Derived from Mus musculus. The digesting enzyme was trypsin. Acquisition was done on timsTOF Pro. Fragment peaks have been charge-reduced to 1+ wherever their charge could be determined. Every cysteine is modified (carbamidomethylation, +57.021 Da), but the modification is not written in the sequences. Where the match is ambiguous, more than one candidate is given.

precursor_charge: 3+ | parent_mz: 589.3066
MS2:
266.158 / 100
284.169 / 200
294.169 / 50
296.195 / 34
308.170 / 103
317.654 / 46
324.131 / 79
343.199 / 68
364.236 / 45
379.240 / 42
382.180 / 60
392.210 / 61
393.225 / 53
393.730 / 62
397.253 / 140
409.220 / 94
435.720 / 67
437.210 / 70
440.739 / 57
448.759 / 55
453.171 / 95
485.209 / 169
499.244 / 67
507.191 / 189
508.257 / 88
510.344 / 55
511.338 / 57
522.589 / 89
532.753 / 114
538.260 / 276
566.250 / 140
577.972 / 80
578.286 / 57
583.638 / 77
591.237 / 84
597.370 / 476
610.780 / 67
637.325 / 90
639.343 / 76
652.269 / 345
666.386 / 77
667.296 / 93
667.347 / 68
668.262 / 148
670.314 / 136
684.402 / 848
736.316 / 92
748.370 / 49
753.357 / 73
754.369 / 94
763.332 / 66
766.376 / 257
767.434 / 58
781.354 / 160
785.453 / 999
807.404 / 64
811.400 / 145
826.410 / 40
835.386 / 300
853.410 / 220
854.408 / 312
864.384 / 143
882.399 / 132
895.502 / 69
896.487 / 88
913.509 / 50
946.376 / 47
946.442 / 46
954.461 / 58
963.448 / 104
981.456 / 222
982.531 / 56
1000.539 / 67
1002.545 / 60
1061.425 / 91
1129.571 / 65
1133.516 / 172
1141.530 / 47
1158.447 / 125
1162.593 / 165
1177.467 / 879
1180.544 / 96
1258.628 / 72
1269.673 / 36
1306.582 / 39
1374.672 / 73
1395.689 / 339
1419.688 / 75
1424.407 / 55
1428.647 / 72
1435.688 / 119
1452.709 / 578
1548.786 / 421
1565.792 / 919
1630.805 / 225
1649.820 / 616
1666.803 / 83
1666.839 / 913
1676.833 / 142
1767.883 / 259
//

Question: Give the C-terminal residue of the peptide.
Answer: Lysine (K).

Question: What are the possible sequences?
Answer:
1. VTLGHEESQTSSLLHK	0.99

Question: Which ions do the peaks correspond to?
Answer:
* 266.158 = y2-H2O
* 284.169 = y2
* 296.195 = b3-H2O
* 308.170 = int LGH
* 324.131 = int GHE
* 364.236 = int LLH
* 393.225 = y7^2
* 397.253 = y3
* 409.220 = int TLGH
* 437.210 = int LGHE
* 453.171 = int GHEE
* 510.344 = y4
* 532.753 = b10-H2O^2
* 583.638 = prec-NH3^3
* 597.370 = y5
* 637.325 = b6
* 666.386 = y6-H2O
* 684.402 = y6
* 748.370 = b7-H2O
* 766.376 = b7
* 767.434 = y7-H2O
* 785.453 = y7
* 835.386 = b8-H2O
* 853.410 = b8
* 895.502 = y8-H2O
* 896.487 = y8-NH3
* 913.509 = y8
* 963.448 = b9-H2O
* 981.456 = b9
* 982.531 = y9-H2O
* 1000.539 = y9
* 1129.571 = y10
* 1258.628 = y11
* 1395.689 = y12
* 1435.688 = y13-NH3
* 1452.709 = y13
* 1548.786 = y14-NH3
* 1565.792 = y14
* 1649.820 = y15-NH3
* 1666.839 = y15

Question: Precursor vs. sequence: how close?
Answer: Taking 589.3075 as the calculated m/z, the error equals -1.5 ppm.